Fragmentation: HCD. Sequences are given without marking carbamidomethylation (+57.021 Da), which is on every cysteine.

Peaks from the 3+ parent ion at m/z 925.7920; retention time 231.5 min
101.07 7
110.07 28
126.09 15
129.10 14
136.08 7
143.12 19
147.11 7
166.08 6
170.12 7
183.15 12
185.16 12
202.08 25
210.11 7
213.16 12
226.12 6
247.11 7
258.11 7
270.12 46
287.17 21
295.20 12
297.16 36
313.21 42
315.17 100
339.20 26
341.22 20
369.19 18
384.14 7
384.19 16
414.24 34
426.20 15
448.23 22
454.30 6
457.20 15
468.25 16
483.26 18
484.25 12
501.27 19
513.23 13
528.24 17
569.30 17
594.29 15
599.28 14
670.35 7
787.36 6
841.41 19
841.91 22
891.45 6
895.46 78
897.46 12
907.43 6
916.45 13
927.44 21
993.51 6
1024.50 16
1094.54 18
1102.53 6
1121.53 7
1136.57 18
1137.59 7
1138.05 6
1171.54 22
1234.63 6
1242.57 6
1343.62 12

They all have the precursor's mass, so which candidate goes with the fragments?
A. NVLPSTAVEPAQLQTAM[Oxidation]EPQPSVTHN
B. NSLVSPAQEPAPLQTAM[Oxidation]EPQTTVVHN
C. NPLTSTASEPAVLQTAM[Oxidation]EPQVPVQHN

B, NSLVSPAQEPAPLQTAM[Oxidation]EPQTTVVHN. Matched b and y ions by option: 1 for A, 18 for B and 2 for C.

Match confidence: 99%
Fragment annotation:
270.12 → y2 +HN
369.19 → y3 +V
468.25 → y4 +V
569.30 → y5 +T
670.35 → y6 +T
895.46 → y8 +PQ
448.23 → y8²⁺
1024.50 → y9 +E
1171.54 → y10 +M[Oxidation]
1242.57 → y11 +A
1343.62 → y12 +T
841.41 → y15²⁺ +PLQ
1138.05 → y21²⁺
202.08 → b2 +NS
315.17 → b3 +L
414.24 → b4 +V
501.27 → b5 +S
1094.54 → b11
226.12 → y4-NH3²⁺
916.45 → y17-H2O²⁺
297.16 → b3-H2O
483.26 → b5-H2O
484.25 → b5-NH3
287.17 → a3
185.16 → internal-LV-CO
213.16 → internal-LV
258.11 → internal-QE
339.20 → internal-PLQ
384.19 → internal-SPAQ
426.20 → internal-PAQE
594.29 → internal-PAQEPA
101.07 → imm Q
110.07 → imm H
841.91 → y15²⁺ isotope